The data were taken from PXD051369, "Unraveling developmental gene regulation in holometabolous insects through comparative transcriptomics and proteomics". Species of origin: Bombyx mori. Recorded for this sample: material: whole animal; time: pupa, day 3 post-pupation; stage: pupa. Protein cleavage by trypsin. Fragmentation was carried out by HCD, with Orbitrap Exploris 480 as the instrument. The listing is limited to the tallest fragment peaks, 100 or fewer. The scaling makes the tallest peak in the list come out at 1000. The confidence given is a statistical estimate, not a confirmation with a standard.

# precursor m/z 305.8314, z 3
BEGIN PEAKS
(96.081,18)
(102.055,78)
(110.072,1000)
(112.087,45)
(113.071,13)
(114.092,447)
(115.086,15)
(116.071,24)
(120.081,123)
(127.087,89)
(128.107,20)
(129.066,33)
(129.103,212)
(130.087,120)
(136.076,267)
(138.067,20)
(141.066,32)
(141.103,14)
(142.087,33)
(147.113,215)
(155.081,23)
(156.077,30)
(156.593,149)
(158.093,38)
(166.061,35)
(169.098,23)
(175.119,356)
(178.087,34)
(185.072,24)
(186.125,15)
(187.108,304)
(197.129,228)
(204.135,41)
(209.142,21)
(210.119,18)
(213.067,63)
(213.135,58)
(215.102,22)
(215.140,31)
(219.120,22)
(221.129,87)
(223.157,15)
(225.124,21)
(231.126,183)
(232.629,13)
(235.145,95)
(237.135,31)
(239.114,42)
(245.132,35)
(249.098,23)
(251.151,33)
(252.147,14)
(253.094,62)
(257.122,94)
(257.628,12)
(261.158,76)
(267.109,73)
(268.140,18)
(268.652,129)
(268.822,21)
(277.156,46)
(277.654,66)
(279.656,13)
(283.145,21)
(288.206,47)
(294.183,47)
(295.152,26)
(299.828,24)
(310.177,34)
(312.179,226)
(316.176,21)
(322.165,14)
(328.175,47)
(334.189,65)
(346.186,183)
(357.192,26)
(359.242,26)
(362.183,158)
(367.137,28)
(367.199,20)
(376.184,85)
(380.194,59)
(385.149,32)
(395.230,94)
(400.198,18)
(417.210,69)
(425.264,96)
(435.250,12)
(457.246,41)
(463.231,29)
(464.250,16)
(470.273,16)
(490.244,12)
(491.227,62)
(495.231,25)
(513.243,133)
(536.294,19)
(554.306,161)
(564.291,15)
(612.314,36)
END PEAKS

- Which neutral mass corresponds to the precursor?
  That works out to 914.472 Da: (m/z − 1.00728) × 3.

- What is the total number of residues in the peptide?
  Length: 7 residues.

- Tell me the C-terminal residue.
  Arginine [R].

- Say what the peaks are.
  * 175.119 = y1
* 312.179 = y2
* 156.593 = y2^2+
* 425.264 = y3
* 213.135 = y3^2+
* 554.306 = y4
* 277.654 = y4^2+
* 346.186 = y5^2+
* 231.126 = y5^3+
* 268.822 = y6^3+
* 225.124 = b2
* 362.183 = b3
* 491.227 = b4
* 158.093 = y1-NH3
* 295.152 = y2-NH3
* 536.294 = y4-H2O
* 268.652 = y4-H2O^2+
* 197.129 = a2
* 334.189 = a3
* 463.231 = a4
* 299.828 = prec-H2O^3+
* 223.157 = internal-LH-CO
* 239.114 = internal-HE-CO
* 249.098 = internal-HE-H2O
* 251.151 = internal-LH
* 267.109 = internal-HE
* 380.194 = internal-LHE
* 102.055 = imm. E
* 110.072 = imm. H
* 112.087 = imm. R-NH3

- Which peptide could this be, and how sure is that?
  (-17.03)-QLHELHR - 0.99